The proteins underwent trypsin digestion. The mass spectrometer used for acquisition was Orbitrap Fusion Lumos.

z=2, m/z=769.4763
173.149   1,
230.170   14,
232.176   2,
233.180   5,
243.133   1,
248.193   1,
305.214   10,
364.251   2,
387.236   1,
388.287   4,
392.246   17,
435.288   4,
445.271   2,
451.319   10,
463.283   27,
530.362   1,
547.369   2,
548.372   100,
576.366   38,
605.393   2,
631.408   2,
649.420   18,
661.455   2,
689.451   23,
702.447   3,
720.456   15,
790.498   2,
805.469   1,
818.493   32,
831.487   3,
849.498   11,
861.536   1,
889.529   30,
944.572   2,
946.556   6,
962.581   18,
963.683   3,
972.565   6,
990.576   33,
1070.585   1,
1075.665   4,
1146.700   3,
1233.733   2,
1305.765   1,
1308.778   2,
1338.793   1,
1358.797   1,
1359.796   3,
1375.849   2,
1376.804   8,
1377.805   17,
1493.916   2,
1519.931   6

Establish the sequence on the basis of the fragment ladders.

Precursor record: m/z 769.4763 | charge 2+ | neutral mass 1536.938 Da.

Reading the y ions from the C-terminus, with water plus a proton (19.018) as the start:
y1 451.319: +432.301 = K(+304.21)
y2 548.372: +97.053 = P
y3 649.420: +101.048 = T
y4 720.456: +71.036 = A
y5 849.498: +129.042 = E
y6 962.581: +113.083 = L/I
y7 1075.665: +113.084 = L/I
y8 1146.700: +71.035 = A
Mass difference, last y ion to MH+: 391.25 = S with the terminal +304.21

Here is the b series, read from the N-terminus and starting from a proton (1.007):
b1 392.246: +391.239 = S with the terminal +304.21
b2 463.283: +71.037 = A
b3 576.366: +113.083 = L/I
b4 689.451: +113.085 = L/I
b5 818.493: +129.042 = E
b6 889.529: +71.036 = A
b7 990.576: +101.047 = T
MH+ minus water minus the last b ion: 529.36 = tentatively K(+304.21) + P, order unknown

The peptide assignment is (+304.21)-SAILEATPK(+304.21), for which the calculated mass is 1536.937 Da. The ladders do not distinguish L from I.

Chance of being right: 99%
Peak identities: [(548.372, "y2"), (576.366, "b3"), (990.576, "b7"), (818.493, "b5"), (889.529, "b6"), (463.283, "b2"), (689.451, "b4"), (649.420, "y3"), (962.581, "y6"), (392.246, "b1"), (720.456, "y4"), (849.498, "y5"), (305.214, "tag ion"), (451.319, "y1"), (972.565, "b7-H2O"), (435.288, "a2"), (1075.665, "y7"), (1146.700, "y8"), (831.487, "y5-H2O"), (702.447, "y4-H2O"), (445.271, "b2-H2O"), (790.498, "a5"), (661.455, "a4"), (631.408, "y3-H2O"), (944.572, "y6-H2O"), (364.251, "a1"), (861.536, "a6"), (530.362, "y2-H2O"), (243.133, "internal-LE")]